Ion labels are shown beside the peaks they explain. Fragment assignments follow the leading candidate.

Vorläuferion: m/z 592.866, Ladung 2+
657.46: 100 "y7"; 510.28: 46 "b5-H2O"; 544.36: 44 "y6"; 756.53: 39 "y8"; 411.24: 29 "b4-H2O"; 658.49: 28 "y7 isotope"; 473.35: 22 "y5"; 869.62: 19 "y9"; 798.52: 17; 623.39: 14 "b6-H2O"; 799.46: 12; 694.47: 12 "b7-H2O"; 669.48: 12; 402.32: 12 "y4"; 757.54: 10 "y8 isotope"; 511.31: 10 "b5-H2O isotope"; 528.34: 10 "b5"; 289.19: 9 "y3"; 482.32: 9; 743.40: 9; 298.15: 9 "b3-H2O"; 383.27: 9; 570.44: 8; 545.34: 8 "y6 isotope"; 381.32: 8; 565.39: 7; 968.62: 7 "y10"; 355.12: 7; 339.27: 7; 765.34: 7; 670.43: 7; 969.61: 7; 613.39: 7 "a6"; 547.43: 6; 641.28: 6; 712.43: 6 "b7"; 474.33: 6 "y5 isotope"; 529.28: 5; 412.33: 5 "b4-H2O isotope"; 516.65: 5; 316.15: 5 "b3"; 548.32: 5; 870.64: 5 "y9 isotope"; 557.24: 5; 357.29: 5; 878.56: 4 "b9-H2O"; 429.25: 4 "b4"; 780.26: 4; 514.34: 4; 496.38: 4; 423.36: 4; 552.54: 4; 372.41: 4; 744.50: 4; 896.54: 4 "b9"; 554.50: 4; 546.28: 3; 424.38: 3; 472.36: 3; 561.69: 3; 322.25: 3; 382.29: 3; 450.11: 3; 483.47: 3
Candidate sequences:
1) ESVLVLAALAAK [confident, 99%]
Bond coverage: 8 of 11
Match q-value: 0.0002
Protein's organism: Trypanosoma cruzi
Precursor neutral mass: 1183.717 Da
Residues whose order the peaks leave open: E1-S2, A10-K12

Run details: The sample was sourced from Trypanosoma cruzi Dm28c. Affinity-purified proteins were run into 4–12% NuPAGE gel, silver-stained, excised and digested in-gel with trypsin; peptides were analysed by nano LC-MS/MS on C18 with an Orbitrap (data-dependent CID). Conditions of this sample: strain: Dm28c; genotype: wild type. Peptides were generated by digestion with trypsin. The peptides were measured on LTQ Orbitrap XL ETD. The fragment scans are low resolution (about ±0.5 m/z).